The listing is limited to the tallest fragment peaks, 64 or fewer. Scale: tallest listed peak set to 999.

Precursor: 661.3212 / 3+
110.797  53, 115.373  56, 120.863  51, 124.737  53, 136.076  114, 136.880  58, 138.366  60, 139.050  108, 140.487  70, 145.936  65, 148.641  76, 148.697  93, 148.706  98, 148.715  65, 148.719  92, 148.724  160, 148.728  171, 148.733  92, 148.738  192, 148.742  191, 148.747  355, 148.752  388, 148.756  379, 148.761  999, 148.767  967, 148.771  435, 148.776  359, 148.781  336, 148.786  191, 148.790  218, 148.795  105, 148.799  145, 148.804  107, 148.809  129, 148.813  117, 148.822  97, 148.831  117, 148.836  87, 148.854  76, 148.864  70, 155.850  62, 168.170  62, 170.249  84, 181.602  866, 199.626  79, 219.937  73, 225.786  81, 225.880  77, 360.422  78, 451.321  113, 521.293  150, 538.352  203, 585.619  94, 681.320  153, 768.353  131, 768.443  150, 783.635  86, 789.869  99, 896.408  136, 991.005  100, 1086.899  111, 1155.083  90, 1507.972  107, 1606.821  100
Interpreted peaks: y1 at 451.321, y2 at 538.352, y4 at 768.443, b2 at 521.293, b3 at 681.320, b4 at 768.353, b5 at 896.408
Interpretation: (+304.21)-SEC(+57.02)SQASC(+57.02)TESK(+304.21) [0.90]
Mods: a TMTpro tag on the N-terminus, carbamidomethylation on C3, carbamidomethylation on C8 and a TMTpro tag on K12
Matched intensity: 10%
Source protein: MORC family CW-type zinc finger protein 3 (Morc3, F7BJB9)
Position in protein: 798-809
Precursor neutral mass: 1980.942 Da
Stretches of unproven order: S1-E2, A6-C8, T9-E10

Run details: Organism: Mus musculus. Digestion: trypsin. Which instrument and fragmentation? Orbitrap Eclipse and HCD.